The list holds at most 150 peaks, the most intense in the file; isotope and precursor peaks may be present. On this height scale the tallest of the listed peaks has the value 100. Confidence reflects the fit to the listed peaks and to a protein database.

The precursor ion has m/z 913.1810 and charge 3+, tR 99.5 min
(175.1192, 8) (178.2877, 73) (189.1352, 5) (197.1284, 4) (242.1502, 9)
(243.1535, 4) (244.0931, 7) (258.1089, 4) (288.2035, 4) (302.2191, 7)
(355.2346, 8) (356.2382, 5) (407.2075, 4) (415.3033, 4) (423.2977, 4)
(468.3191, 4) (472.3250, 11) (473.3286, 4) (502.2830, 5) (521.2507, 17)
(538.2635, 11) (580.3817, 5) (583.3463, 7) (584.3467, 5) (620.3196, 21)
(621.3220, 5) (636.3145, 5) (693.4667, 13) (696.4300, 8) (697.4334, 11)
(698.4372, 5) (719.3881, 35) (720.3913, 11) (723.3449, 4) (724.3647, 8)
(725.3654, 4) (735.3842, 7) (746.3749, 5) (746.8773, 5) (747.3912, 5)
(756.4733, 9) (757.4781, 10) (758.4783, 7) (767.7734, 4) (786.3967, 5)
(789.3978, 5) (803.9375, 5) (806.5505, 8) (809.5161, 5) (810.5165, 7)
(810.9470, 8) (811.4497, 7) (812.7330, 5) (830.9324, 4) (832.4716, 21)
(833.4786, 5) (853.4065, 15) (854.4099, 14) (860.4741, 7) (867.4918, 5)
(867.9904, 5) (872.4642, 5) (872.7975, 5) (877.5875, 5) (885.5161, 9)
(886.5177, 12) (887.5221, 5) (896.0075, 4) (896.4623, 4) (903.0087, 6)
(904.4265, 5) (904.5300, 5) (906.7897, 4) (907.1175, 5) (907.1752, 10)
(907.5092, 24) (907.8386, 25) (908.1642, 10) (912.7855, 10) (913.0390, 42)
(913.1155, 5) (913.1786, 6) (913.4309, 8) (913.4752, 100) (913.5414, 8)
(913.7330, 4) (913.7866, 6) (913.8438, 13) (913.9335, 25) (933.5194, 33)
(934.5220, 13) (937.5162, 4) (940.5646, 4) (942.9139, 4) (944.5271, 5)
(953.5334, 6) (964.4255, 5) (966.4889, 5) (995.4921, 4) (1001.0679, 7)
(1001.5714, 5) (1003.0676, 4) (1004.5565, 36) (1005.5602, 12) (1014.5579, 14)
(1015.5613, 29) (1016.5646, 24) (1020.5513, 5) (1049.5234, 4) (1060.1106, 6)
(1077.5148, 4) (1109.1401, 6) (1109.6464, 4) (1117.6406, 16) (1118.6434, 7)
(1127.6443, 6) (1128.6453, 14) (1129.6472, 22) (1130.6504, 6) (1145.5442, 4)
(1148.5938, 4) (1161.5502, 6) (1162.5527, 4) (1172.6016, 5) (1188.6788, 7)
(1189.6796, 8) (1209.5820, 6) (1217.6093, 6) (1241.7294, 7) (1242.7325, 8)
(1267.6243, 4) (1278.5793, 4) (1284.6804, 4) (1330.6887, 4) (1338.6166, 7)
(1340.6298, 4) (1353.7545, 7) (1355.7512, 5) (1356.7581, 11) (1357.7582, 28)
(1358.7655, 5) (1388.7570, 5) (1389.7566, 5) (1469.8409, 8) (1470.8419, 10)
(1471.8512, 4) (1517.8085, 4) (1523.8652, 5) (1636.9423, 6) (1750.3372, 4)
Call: AGKPLLIIAEDVEGE[Methyl]ALATLVVNTMR
Confidence: 70%
Lower-ranked matches: AGKPLLIIAEDVE[Methyl]GEALATLVVNTMR (5%); AGKPLLIIAE[Methyl]DVEGEALATLVVNTMR (5%); none of these (20%)
Taxon: Escherichia coli
Fragment matches under the best match:
y9	1004.5565
y6	719.3881
y8	933.5194
prec-NH3+++ iso1	907.8386
prec-NH3+++	907.5092
y7	832.4716
y5	620.3196
y4	521.2507
y10	1117.6406
y8 iso1	934.5220
b7	693.4667
y9 iso1	1005.5602
y6 iso1	720.3913
prec-H2O+++	907.1752
y1	175.1192
b16++	810.9470
b8	806.5505
y11 iso1	1189.6796
y10 iso1	1118.6434
b20-H2O++	1001.0679
b16++ iso1	811.4497
y11	1188.6788
b18++	903.0087
b22++	1109.1401
prec+++	913.1786
b19++	953.5334
y13	1388.7570
y18++	966.4889
b9	877.5875
y7 iso1	833.4786
b17++	867.4918
b20-H2O++ iso1	1001.5714
y13 iso1	1389.7566
b6	580.3817
b19-H2O++	944.5271
y5 iso1	621.3220
b17++ iso1	867.9904
b22++ iso1	1109.6464
y3	407.2075
y14	1517.8085

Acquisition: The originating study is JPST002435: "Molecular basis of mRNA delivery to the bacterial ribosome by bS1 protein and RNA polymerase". The origin of the sample is Escherichia coli. Whole-cell cross-linking of E. coli, RpoB pull-down, digestion, peptide size-exclusion chromatography fractionation; LC-MS/MS on Orbitrap Fusion Lumos. Experimental condition: fraction: peptide SEC fraction 7. Enzyme used for proteolysis: trypsin. These are HCD spectra acquired on Orbitrap Fusion Lumos.